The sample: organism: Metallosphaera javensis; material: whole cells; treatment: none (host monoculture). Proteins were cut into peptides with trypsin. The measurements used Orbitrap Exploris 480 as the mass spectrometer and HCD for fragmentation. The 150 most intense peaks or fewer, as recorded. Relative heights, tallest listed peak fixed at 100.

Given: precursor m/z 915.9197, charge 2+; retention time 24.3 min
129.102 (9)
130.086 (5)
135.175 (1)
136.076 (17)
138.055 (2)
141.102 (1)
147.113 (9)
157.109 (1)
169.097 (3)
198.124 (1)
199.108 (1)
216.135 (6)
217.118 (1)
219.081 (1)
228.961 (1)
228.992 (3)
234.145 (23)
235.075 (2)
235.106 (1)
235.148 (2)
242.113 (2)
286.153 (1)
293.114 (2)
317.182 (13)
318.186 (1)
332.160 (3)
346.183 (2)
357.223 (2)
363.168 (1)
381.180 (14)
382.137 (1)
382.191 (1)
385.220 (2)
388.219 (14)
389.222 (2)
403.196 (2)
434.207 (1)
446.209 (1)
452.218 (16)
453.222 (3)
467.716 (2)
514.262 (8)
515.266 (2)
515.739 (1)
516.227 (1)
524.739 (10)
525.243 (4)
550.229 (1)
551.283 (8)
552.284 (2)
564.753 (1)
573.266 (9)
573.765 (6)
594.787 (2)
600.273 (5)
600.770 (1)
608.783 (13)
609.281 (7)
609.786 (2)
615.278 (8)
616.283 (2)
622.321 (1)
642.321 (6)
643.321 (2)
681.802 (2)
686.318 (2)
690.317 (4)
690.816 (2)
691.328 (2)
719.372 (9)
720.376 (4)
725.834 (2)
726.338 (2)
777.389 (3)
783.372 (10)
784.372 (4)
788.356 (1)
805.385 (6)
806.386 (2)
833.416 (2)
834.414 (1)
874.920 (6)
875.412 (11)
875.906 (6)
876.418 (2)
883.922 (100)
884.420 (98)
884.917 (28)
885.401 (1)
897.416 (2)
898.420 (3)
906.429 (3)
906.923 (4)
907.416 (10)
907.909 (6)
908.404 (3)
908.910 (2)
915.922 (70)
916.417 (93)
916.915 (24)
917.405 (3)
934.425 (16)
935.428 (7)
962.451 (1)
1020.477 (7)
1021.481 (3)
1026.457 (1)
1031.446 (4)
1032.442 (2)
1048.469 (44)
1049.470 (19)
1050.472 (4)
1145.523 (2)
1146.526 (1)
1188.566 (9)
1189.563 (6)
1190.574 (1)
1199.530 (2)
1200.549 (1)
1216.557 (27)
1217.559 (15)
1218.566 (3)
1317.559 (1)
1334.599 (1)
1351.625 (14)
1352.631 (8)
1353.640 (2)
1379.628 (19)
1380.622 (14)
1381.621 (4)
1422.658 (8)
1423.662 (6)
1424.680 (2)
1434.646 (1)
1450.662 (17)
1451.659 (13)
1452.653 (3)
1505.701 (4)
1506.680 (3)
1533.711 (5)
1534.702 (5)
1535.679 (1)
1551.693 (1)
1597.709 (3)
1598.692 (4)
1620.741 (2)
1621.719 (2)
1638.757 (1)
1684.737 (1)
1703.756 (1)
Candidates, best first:
1. REVEQYENPAYAM[Oxidation]SK, probability 99%
Mods: oxidation on M13
Molecular formula: C78H119N21O28S
Calculated monoisotopic mass: 1829.8254 Da
Mass error: -0.3 ppm
Share of listed intensity explained: 90%
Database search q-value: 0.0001
Residues whose order the peaks leave open: R1-E2
Peak annotations: y1 at 147.113; y2 at 234.145; y3 at 381.180; y4 at 452.218; y5 at 615.278; y6 at 686.318; y7 at 783.372; y8 at 897.416; y9 at 1026.457; b2 at 286.153; b3 at 385.220; b4 at 514.262; b5 at 642.321; b6 at 805.385; b7 at 934.425; b7(2+) at 467.716; b8 at 1048.469; b8(2+) at 524.739; b9 at 1145.523; b9(2+) at 573.266; b10 at 1216.557; b10(2+) at 608.783; b11 at 1379.628; b11(2+) at 690.317; b12 at 1450.662; b12(2+) at 725.834; b13 at 1597.709; b14 at 1684.737; y1-H2O at 129.102; y1-NH3 at 130.086; y2-H2O at 216.135; y2-NH3 at 217.118; y3-CH4SO at 317.182; y3-H2O at 363.168; y4-CH4SO at 388.219; y4-H2O at 434.207; y5-CH4SO at 551.283; y6-CH4SO at 622.321; y7-CH4SO at 719.372; y8-CH4SO at 833.416; b6-NH3 at 788.356; b8-NH3 at 1031.446; b8-H2O(2+) at 515.739; b8-NH3(2+) at 516.227; b9-NH3(2+) at 564.753; b10-NH3 at 1199.530; b10-NH3(2+) at 600.273; b11-NH3(2+) at 681.802; a3 at 357.223; a6 at 777.389; a7 at 906.429; a8 at 1020.477; a10 at 1188.566; a11 at 1351.625; a12 at 1422.658; precursor-CH4SO(2+) at 883.922; precursor-H2O(2+) at 906.923; precursor(2+) at 915.922; int(PA-CO) at 141.102; int(PA) at 169.097; int(AM[Oxidation]) at 219.081; int(M[Oxidation]S) at 235.075; int(AY) at 235.106; int(YE) at 293.114; int(PAY) at 332.160; int(PAYA) at 403.196; imm Y at 136.076; y2 13C at 235.148; y3-CH4SO 13C at 318.186; y4-CH4SO 13C at 389.222; y4 13C at 453.222; b4 13C at 515.266; b8(2+) 13C at 525.243; y5-CH4SO 13C at 552.284; b9(2+) 13C at 573.765; b10-NH3(2+) 13C at 600.770; b10(2+) 13C at 609.281; b10(2+) 13C2 at 609.786; y5 13C at 616.283; b5 13C at 643.321; b11(2+) 13C at 690.816; y7-CH4SO 13C at 720.376; b12(2+) 13C at 726.338; y7 13C at 784.372; b6 13C at 806.386; y8-CH4SO 13C at 834.414; precursor-CH4SO(2+) 13C at 884.420; precursor-CH4SO(2+) 13C2 at 884.917; precursor(2+) 13C at 916.417; precursor(2+) 13C2 at 916.915; b7 13C at 935.428; a8 13C at 1021.481; b8-NH3 13C at 1032.442; b8 13C at 1049.470; b8 13C2 at 1050.472; b9 13C at 1146.526; a10 13C at 1189.563; a10 13C2 at 1190.574; b10 13C at 1217.559; b10 13C2 at 1218.566; a11 13C at 1352.631; a11 13C2 at 1353.640; b11 13C at 1380.622; b11 13C2 at 1381.621; a12 13C at 1423.662; b12 13C at 1451.659; b12 13C2 at 1452.653